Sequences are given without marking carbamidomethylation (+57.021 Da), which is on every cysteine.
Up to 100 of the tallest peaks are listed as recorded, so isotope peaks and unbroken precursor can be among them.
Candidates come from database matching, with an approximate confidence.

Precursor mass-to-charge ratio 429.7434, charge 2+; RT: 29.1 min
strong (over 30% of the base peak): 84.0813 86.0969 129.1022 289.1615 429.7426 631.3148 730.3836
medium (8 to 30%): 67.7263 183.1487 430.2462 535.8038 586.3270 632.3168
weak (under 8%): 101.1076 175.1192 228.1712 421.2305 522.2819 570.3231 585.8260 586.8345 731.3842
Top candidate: KVGGIDNR [near certain]
Elemental formula: C35H63N13O12
Precursor error: +0.4 ppm
Intensity explained: 65%
Bond coverage: 4 of 7
Protein's organism: Pseudomonas putida
Residues the ladder does not order: G3-D6
What each peak is:
84.0813,immonium K-NH3
86.0969,immonium L/I
101.1076,a1
175.1192,y1
228.1712,b2
289.1615,y2
421.2305,parent-NH3(2+)
429.7426,parent(2+)
430.2462,parent(2+) 13C
570.3231,b6
631.3148,y6
632.3168,y6 13C
730.3836,y7
731.3842,y7 13C

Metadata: Source organism: Pseudomonas putida KT2440. Sample conditions: strain: PaW85 (KT2440 isogenic); material: whole cells; genotype: rluA deletion; medium: M9 glucose + casamino acids; time: mid-log phase. The protease used was trypsin. The data come from LTQ Orbitrap XL.